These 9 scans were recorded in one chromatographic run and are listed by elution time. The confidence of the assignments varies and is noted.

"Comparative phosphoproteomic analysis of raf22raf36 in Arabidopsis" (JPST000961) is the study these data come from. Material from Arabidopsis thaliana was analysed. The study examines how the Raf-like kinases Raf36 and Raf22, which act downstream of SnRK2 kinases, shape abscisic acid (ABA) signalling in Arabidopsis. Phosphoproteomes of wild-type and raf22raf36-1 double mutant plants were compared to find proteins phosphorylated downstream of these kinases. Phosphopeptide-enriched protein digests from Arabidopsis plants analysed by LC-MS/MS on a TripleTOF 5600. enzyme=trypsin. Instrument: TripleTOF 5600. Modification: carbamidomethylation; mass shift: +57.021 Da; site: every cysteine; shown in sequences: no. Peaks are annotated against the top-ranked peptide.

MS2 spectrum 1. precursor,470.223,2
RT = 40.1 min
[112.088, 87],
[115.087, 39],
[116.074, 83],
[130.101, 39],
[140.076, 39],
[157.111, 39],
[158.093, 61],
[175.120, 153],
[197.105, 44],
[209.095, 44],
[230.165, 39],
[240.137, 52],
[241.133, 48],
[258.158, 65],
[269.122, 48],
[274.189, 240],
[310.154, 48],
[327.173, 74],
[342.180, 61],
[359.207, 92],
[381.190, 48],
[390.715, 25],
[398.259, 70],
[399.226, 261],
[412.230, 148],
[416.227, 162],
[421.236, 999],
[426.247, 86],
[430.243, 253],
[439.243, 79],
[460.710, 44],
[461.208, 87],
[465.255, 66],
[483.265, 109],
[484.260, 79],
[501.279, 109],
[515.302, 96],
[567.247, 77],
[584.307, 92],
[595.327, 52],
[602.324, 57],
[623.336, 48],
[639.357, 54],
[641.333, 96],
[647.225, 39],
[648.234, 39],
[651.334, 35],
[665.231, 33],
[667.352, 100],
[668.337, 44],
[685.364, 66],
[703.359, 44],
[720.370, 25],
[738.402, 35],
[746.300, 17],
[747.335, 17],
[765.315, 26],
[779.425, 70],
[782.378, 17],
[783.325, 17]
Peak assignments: R-NH3 immonium at 112.088, y1-H2O at 157.111, y1-NH3 at 158.093, y1 at 175.120, a2 at 230.165, b2-NH3 at 241.133, b2 at 258.158, b3-H3PO4 at 327.173, y3-NH3 at 342.180, y3 at 359.207, y4 at 416.227, parent-H3PO4(2+) at 421.236, b4-H3PO4 at 426.247, b5-H3PO4 at 483.265, y5 at 515.302, y6-H3PO4 at 584.307, b7-H3PO4 at 667.352, y7-H3PO4 at 685.364, b7-H2O at 747.335
Peptide matches:
  RTS(+79.97)VGPSR, probability 0.80
  RT(+79.97)SVGPSR, probability 0.20

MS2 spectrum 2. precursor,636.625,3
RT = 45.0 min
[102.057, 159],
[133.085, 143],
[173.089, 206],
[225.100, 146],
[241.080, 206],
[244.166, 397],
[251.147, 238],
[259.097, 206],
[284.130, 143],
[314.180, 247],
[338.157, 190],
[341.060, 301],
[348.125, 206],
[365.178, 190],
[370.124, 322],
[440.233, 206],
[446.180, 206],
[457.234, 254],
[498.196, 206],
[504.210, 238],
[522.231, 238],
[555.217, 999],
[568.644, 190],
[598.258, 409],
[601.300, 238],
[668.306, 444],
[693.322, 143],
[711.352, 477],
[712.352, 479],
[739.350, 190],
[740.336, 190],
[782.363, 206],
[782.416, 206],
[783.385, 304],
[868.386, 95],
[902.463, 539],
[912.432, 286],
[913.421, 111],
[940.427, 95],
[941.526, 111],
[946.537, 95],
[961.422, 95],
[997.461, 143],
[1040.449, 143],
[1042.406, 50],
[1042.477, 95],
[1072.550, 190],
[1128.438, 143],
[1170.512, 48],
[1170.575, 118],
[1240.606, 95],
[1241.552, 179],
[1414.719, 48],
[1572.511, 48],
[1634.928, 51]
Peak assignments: E immonium at 102.057, y2 at 244.166, b2 at 251.147, int(SEM) at 348.125, y5-H3PO4 at 457.234, y4 at 498.196, y5 at 555.217, b5 at 598.258, y6 at 668.306, b6 at 711.352, y7 at 739.350, b14-H2O(2+) at 740.336, y8 at 868.386
Peptide matches:
  LHSEMIAEEEAIGSS(+79.97)PK, probability 0.85
  LHSEMIAEEEAIGS(+79.97)SPK, probability 0.05

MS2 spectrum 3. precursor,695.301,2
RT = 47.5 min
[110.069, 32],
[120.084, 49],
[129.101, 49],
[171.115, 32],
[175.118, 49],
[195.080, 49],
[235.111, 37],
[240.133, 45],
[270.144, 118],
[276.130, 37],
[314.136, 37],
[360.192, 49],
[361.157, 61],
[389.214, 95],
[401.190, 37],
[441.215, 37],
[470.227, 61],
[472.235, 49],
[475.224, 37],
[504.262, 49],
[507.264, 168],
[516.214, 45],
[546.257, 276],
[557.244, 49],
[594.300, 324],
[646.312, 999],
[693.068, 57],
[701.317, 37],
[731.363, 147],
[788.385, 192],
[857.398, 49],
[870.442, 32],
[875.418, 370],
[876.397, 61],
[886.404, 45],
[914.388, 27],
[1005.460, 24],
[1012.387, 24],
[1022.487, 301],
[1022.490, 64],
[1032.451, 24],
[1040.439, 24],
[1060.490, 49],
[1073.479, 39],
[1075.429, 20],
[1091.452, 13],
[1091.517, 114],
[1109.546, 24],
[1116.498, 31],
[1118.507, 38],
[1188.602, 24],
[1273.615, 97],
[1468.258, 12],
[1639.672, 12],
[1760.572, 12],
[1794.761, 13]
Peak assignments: H immonium at 110.069, y1 at 175.118, int(FS) at 235.111, b3-H3PO4 at 270.144, y3 at 360.192, y4 at 507.264, y10-H3PO4(2+) at 546.257, y5 at 594.300, parent-H3PO4(2+) at 646.312, y6 at 731.363, y7 at 788.385, y8-H2O at 857.398, y8 at 875.418, y9-NH3 at 1005.460, b9-H2O at 1012.387, y9 at 1022.487, b10-H3PO4 at 1060.490, y10-H3PO4 at 1091.517
Peptide matches:
  SLS(+79.97)FSGHSFQGR, probability 0.98

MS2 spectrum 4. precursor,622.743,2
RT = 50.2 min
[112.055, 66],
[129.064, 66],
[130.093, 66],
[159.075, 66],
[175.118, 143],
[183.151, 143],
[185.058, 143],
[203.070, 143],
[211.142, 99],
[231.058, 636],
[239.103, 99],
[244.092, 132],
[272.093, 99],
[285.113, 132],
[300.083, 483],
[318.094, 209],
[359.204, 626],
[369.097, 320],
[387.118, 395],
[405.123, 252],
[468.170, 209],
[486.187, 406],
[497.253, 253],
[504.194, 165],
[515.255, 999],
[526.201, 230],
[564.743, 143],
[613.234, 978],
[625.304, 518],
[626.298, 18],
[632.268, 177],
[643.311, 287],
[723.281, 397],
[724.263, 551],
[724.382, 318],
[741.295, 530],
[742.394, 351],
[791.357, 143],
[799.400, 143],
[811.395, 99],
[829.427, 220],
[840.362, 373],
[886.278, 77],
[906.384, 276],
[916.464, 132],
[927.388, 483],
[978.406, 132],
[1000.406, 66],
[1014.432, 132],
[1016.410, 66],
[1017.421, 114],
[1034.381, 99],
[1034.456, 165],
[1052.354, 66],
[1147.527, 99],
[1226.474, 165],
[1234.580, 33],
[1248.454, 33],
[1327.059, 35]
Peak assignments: y1 at 175.118, a2 at 203.070, b2 at 231.058, b3-H2O at 300.083, b3 at 318.094, y3 at 359.204, b4-H2O at 387.118, b4 at 405.123, b5-H2O at 486.187, b5 at 504.194, y5-H3PO4 at 515.255, y4 at 526.201, y5 at 613.234, y6-H3PO4 at 643.311, y6-H2O at 723.281, y6-NH3 at 724.263, y6 at 741.295, y7-H3PO4 at 742.394, y8-H3PO4 at 829.427, y7 at 840.362, b8 at 886.278, y9-H3PO4 at 916.464, y8 at 927.388, y9 at 1014.432, b10-H2O at 1052.354
Peptide matches:
  DDSSVQSS(+79.97)PSR, probability 0.98
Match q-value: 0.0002

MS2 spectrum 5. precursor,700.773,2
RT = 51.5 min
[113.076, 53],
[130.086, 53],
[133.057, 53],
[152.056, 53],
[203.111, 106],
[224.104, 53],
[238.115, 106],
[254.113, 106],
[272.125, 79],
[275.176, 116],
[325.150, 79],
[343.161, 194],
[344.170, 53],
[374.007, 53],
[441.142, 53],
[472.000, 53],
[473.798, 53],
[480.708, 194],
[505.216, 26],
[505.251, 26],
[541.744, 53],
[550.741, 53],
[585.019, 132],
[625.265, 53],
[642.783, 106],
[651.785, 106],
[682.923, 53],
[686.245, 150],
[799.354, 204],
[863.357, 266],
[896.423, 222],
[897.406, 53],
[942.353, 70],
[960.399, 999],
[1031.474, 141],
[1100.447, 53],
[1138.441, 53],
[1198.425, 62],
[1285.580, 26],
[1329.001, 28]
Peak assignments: y1-NH3 at 130.086, b3-H3PO4 at 272.125, y2 at 275.176, b4-H3PO4 at 343.161, b4 at 441.142, y8(2+) at 480.708, y4 at 505.216, y10-H3PO4(2+) at 550.741, parent-H3PO4(2+) at 651.785, int(PPNM(+15.99)DD) at 686.245, y7-CH4SO at 799.354, y7 at 863.357, y8 at 960.399, y10-H3PO4 at 1100.447, y10 at 1198.425
Peptide matches:
  TTS(+79.97)APPNM(+15.99)DDQK, probability 0.70
  T(+79.97)TSAPPNM(+15.99)DDQK, probability 0.15
  TT(+79.97)SAPPNM(+15.99)DDQK, probability 0.15

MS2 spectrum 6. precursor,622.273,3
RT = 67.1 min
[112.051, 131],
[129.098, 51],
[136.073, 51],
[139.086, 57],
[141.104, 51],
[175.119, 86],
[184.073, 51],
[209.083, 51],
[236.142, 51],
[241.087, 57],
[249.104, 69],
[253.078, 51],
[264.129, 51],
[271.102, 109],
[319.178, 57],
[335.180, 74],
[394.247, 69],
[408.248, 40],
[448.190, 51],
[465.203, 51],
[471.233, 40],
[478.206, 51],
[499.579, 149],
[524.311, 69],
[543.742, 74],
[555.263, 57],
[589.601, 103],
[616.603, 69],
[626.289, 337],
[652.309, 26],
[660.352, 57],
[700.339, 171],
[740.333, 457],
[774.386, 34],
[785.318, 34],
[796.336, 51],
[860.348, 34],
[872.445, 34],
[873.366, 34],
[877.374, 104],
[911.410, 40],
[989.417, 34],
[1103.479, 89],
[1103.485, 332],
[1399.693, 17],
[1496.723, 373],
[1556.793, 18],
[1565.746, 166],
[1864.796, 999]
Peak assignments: y1 at 175.119, b2-H3PO4 at 184.073, b3-H3PO4 at 271.102, int(PPAK) at 394.247, int(PEHN) at 478.206, y14(3+) at 499.579, y6 at 626.289, y13(2+) at 700.339, y7 at 740.333, y10 at 1103.485, y14 at 1496.723, y15-H2O at 1565.746, parent at 1864.796
Peptide matches:
  S(+79.97)NSPPAKPEHNGSYGSR, probability 0.60
  SNS(+79.97)PPAKPEHNGSYGSR, probability 0.40

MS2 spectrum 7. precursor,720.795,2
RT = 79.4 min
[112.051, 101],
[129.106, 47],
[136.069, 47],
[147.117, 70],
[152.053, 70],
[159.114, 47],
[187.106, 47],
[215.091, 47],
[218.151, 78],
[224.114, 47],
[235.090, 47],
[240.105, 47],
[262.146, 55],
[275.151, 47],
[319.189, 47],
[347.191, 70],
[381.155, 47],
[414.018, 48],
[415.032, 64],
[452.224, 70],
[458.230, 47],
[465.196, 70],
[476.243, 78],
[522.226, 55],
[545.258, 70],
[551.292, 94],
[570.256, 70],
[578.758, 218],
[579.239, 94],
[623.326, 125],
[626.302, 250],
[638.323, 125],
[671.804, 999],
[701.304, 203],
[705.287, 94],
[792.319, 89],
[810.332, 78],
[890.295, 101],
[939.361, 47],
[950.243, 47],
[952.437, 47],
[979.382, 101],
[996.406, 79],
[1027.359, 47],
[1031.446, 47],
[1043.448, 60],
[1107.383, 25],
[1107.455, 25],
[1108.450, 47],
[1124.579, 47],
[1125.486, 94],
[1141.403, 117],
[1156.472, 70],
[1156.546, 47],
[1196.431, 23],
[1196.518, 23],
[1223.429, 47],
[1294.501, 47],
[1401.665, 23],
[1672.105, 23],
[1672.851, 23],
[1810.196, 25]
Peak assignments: a2 at 159.114, b2 at 187.106, y2 at 218.151, y3 at 347.191, int(LNHS) at 452.224, y4-H2O at 458.230, y8-H3PO4(2+) at 465.196, y4 at 476.243, y5-H3PO4 at 545.258, b5 at 551.292, y10-H3PO4(2+) at 578.758, b6 at 638.323, parent-H3PO4(2+) at 671.804, y6-H3PO4 at 705.287, y7-H3PO4 at 792.319, y7 at 890.295, b9-H3PO4 at 996.406, y8 at 1027.359, y9 at 1141.403, b11-H3PO4 at 1196.518, b10 at 1223.429, b11 at 1294.501
Peptide matches:
  SVLNHSCS(+79.97)EEAK, probability 0.99
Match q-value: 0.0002

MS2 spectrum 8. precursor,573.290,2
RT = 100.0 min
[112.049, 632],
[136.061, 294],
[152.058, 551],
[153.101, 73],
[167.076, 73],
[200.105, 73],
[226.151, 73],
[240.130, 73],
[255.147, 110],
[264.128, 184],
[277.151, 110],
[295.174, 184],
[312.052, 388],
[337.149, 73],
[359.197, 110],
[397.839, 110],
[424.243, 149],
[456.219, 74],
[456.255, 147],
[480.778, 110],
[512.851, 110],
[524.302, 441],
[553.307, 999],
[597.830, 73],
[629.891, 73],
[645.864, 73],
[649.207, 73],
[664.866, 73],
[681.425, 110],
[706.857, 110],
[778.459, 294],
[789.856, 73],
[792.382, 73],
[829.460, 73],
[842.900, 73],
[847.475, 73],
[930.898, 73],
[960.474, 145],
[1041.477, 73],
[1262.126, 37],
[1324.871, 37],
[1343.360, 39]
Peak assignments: y2-NH3 at 255.147, b6-NH3(2+) at 337.149, y3 at 359.197, y8-H3PO4(2+) at 424.243, y4 at 456.255, y9-H3PO4(2+) at 480.778, parent-H3PO4(2+) at 524.302, y5 at 553.307, y7 at 778.459, y8-H3PO4 at 847.475
Peptide matches:
  SLS(+79.97)PKPPSPR, probability 0.98

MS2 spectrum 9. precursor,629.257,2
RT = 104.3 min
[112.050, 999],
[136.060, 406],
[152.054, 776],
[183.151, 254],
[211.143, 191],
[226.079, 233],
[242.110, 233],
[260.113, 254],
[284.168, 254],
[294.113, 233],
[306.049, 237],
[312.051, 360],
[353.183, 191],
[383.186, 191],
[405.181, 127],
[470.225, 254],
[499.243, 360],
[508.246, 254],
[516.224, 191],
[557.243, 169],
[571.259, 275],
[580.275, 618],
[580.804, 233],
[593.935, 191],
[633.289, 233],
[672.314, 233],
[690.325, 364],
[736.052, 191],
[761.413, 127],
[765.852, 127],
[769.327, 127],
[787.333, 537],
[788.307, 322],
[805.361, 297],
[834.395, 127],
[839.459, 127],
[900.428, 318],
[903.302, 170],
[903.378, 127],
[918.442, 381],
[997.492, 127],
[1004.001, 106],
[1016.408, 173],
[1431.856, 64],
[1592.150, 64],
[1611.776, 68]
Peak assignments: b3 at 242.110, y2 at 284.168, b5 at 470.225, y9-H3PO4(2+) at 508.246, y9(2+) at 557.243, parent-H3PO4(2+) at 580.275, b6 at 633.289, y6-H3PO4 at 690.325, y6 at 788.307, y7-H3PO4 at 805.361, y8-H3PO4 at 918.442, y8 at 1016.408
Peptide matches:
  SGPLDYSSS(+79.97)HK, probability 0.50
  SGPLDYSS(+79.97)SHK, probability 0.25
  SGPLDYS(+79.97)SSHK, probability 0.20